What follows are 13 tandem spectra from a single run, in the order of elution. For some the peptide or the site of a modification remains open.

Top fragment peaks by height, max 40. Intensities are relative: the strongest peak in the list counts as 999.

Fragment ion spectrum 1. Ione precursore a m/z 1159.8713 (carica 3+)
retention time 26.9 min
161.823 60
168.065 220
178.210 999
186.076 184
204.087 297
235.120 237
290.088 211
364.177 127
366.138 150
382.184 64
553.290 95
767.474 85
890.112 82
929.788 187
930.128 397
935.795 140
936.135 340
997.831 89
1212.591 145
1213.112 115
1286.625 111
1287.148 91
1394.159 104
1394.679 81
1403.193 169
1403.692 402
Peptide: unassigned
Observed mass: 3476.592 Da

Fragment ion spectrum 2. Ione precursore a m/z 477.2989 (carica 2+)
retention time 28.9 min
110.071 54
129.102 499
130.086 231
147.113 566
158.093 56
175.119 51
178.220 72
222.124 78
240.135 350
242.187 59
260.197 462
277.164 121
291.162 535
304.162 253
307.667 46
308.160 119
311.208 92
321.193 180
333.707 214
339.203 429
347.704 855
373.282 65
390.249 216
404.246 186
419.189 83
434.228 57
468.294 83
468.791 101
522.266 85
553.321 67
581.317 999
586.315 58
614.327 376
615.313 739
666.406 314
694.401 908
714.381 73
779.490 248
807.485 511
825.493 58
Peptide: SRLSHLIK
Chance of being right: 45%
Also possible: none
Observed mass: 952.583 Da
Peak labels:
y1+ +K	147.113
y2+ +I	260.197
y3+ +L	373.282
b5+	581.317
b5++	291.162
b6+ +L	694.401
b6++	347.704
b7+ +I	807.485
b7++	404.246
y1-H2O+	129.102
y1-NH3+	130.086
y2-H2O+	242.187
a5+	553.321
a6+	666.406
a7+	779.490
parent-H2O++	468.294
immonium H	110.071

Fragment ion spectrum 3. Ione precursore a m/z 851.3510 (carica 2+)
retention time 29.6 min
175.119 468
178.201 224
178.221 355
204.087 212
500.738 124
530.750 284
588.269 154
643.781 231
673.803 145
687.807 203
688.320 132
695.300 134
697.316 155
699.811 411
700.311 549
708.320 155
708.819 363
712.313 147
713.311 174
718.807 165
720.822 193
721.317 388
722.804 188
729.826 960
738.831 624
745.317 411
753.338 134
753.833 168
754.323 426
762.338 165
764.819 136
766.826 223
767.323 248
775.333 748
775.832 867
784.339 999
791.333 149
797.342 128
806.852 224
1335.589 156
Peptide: QSAC(+57.02)SFPKC(+57.02)WDC(+57.02)R
Chance of being right: 25%
Also possible: none
Observed mass: 1700.687 Da
Peak labels:
y1+ +R	175.119

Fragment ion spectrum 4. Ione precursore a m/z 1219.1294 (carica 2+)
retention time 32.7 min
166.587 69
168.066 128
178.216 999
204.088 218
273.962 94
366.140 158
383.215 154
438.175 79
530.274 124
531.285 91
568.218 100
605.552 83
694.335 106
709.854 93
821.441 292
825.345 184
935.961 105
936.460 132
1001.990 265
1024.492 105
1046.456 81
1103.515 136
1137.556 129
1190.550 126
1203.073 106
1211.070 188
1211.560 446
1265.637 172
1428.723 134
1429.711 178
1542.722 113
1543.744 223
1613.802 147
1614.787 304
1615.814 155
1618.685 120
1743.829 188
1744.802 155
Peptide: not identified
Observed mass: 2436.244 Da

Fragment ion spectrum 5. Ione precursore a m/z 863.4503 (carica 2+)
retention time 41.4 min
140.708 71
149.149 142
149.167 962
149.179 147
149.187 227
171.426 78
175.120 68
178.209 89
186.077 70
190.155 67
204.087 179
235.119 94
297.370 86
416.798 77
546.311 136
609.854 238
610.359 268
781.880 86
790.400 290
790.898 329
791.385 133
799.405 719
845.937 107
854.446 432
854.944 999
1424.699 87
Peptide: no confident match
Observed mass: 1724.886 Da

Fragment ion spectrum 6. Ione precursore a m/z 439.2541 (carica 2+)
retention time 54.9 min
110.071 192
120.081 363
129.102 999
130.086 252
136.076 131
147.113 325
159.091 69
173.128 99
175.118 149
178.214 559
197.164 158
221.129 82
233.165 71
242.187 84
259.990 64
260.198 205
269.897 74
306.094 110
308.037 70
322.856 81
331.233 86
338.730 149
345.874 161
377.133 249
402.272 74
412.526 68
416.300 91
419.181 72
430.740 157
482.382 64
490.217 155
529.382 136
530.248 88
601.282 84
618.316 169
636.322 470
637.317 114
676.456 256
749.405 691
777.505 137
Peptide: KLSSSDLK
Chance of being right: 75%
Also possible: none
Observed mass: 876.494 Da
Peak labels:
y1+ +K	147.113
y2+ +L	260.198
y6+	636.322
y7+ +L	749.405
b2+ +KL	242.187
b6+	618.316
y1-H2O+	129.102
y1-NH3+	130.086
b6-NH3+	601.282
parent-NH3++	430.740
int. SSSD	377.133

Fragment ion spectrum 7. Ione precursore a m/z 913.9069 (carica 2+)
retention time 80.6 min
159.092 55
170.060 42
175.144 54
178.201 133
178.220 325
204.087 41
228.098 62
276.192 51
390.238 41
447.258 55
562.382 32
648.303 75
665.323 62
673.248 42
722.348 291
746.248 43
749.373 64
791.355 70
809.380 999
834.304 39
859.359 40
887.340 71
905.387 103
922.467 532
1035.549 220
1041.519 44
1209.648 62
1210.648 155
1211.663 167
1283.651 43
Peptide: no reliable match
Observed mass: 1825.799 Da

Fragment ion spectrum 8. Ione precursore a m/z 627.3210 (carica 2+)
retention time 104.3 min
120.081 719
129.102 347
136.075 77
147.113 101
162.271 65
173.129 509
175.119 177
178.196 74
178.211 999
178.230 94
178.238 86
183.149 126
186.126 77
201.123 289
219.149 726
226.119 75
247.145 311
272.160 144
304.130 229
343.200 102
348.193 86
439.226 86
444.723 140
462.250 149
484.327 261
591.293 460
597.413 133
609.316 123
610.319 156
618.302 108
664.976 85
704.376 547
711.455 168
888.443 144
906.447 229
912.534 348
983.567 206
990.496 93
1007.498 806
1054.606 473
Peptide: unidentified
Observed mass: 1252.627 Da

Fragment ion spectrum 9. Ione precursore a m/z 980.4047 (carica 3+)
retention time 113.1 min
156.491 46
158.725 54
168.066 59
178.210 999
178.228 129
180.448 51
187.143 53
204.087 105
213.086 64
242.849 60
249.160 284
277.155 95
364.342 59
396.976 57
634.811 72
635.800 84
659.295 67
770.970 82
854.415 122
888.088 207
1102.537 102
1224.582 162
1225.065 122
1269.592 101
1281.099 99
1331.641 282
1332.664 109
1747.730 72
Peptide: unassigned
Observed mass: 2938.192 Da

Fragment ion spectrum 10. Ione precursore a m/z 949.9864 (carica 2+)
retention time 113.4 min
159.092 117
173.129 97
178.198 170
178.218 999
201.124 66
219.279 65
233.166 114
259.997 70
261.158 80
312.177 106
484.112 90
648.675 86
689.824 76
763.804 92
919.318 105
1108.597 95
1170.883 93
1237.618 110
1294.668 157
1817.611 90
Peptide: unassigned
Observed mass: 1897.958 Da

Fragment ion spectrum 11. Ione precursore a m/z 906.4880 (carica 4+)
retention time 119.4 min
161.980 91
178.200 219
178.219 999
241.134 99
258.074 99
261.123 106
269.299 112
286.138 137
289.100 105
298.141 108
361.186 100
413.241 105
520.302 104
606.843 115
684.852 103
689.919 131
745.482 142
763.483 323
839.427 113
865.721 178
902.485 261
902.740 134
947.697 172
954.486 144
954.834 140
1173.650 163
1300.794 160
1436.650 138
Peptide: no peptide assigned
Observed mass: 3621.923 Da

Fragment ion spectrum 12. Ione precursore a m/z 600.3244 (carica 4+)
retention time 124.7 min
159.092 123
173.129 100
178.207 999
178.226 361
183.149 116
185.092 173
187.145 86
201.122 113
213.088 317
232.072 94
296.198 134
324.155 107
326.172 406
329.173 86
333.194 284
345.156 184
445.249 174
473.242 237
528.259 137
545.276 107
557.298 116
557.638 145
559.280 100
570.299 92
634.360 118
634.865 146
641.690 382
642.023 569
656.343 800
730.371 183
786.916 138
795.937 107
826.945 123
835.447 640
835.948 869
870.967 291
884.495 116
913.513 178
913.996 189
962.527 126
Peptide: unknown
Observed mass: 2397.268 Da

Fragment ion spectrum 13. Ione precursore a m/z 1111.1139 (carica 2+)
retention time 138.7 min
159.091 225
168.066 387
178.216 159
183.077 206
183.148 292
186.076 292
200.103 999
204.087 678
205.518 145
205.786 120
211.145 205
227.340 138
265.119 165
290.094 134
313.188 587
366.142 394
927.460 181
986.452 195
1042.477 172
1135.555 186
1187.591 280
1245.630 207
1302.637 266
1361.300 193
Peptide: no confident match
Observed mass: 2220.213 Da

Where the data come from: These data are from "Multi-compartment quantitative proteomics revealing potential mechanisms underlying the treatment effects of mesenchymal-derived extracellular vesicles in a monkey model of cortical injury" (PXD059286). Species sampled: Macaca mulatta. Aged female rhesus monkeys received a cortical injury to the hand area of primary motor cortex and were given intravenous vehicle (PBS) or mesenchymal stromal cell-derived extracellular vesicles; brain tissue, CSF and plasma proteomes were profiled over time. These runs are depleted plasma collected 14 days after injury, before the second infusion, from six monkeys. Proteins were cut into peptides with trypsin. Fragmentation by HCD; spectra measured on Orbitrap Fusion Lumos.